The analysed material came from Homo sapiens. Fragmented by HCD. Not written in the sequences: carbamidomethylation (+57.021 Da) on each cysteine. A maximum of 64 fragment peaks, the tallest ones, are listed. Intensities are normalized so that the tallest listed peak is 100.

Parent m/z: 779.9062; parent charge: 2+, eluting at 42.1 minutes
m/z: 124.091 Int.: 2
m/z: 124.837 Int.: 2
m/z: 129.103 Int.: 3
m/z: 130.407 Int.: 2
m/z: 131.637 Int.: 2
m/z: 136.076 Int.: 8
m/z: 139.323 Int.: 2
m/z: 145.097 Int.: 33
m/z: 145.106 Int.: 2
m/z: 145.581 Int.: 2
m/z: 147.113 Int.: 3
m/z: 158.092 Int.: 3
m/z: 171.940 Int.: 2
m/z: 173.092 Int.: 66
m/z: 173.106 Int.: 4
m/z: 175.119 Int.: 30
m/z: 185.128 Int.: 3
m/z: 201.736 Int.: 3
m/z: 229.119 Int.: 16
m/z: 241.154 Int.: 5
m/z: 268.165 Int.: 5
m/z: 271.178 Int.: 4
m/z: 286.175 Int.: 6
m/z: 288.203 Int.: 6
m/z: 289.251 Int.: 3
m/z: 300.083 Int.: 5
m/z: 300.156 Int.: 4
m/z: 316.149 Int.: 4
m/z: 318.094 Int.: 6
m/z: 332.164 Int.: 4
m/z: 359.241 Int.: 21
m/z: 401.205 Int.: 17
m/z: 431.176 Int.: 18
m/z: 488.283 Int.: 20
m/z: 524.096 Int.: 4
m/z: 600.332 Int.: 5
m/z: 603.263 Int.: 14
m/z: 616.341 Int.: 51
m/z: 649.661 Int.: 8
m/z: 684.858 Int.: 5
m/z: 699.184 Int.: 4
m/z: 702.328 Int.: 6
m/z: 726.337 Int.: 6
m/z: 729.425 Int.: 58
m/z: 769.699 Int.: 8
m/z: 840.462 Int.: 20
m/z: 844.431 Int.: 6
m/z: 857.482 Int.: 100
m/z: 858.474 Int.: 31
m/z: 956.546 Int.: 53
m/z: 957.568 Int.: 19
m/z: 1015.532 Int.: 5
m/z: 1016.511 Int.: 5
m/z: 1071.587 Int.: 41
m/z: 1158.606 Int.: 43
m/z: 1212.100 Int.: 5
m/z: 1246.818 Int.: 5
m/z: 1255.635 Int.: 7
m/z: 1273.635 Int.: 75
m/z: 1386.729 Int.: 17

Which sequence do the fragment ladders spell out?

Precursor m/z 779.9062, charge 2+, neutral mass 1557.798 Da.

The y ions, taken from the C-terminus, build up from water plus a proton (19.018):
y1 175.119: +156.101 = R
y2 288.203: +113.084 = L/I
y3 359.241: +71.038 = A
y4 488.283: +129.042 = E
y5 616.341: +128.058 = Q
y6 729.425: +113.084 = L/I
y7 857.482: +128.057 = Q
y8 956.546: +99.064 = V
y9 1071.587: +115.041 = D
y10 1158.606: +87.019 = S
y11 1273.635: +115.029 = D
y12 1386.729: +113.094 = L/I
The whole peptide (MH+) lies 172.08 above the last y ion, matching a gap, perhaps A + T

Here is the b series, read from the N-terminus and starting from a proton (1.007):
b2 173.092: +172.085 = a gap, perhaps A + T
b3 286.175: +113.083 = L/I
b4 401.205: +115.030 = D
b6 603.263: +202.058 = a gap, perhaps A + M, or D + S
b7 702.328: +99.065 = V

The steps fix [gap 172.085]LDSDVQLQEALR, where a mass stands for residues that they leave open. L = Leu or Ile.

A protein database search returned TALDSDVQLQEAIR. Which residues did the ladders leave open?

172.085 Da is TA, whose residues add up to 172.085.
Its calculated mass is 1557.800 Da, and the precursor gives 1557.798.

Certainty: almost certain
Peak annotations:
a2 145.097
y1-NH3 158.092
b2 173.092
y1 175.119
internal AL 185.128
internal LD 229.119
b3-H2O 268.165
y2-NH3 271.178
b3 286.175
y2 288.203
internal DSD-H2O 300.083
internal ALD 300.156
internal LDS 316.149
internal DSD 318.094
y3 359.241
b4 401.205
internal LDSD 431.176
y4 488.283
b6 603.263
y5 616.341
y12-H2O^2 684.858
b7 702.328
y6 729.425
y7-NH3 840.462
y7 857.482
y8 956.546
y9 1071.587
y10 1158.606
y11-H2O 1255.635
y11 1273.635
y12 1386.729